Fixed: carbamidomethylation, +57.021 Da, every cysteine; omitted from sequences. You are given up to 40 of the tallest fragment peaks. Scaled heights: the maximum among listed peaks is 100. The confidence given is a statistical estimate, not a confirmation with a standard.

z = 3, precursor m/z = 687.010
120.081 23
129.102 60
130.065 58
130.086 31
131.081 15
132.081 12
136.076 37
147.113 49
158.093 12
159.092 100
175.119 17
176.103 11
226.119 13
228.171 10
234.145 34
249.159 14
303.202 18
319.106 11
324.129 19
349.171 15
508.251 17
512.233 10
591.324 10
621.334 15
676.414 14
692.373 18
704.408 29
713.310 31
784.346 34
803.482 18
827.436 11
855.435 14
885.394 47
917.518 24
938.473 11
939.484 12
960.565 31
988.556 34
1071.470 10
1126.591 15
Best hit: LYRTGIVNAWTASNYDSK (confident, 99%)
PTMs: none; Formula: C92H139N25O29; Backbone bonds with an ion: 12 of 17
Identified fragments: 159.092 -> imm W; 129.102 -> y1-H2O; 147.113 -> y1; 885.394 -> y8; 136.076 -> imm Y; 988.556 -> b9; 784.346 -> y7; 234.145 -> y2; 130.086 -> y1-NH3; 960.565 -> a9; 713.310 -> y6; 704.408 -> b6; 917.518 -> b8; 803.482 -> b7; 349.171 -> y3; 676.414 -> a6; 249.159 -> a2; 591.324 -> b5; 512.233 -> y4; 1071.470 -> y9

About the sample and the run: Species listed for the study: Homo sapiens and Mus musculus. The study profiles the proteome of exosomes and exomeres from cancer cell lines, tissue explants, plasma and other bodily fluids to find pan-exosome markers and cancer-specific exosomal protein biomarkers. Conditions of this sample: strain: Pan02 (pancreatic cancer cell line); material: exosomes from cell culture supernatant; extract: sequential ultracentrifugation, tryptic digest. The enzyme used for digestion was trypsin. Precursor fragmentation: HCD.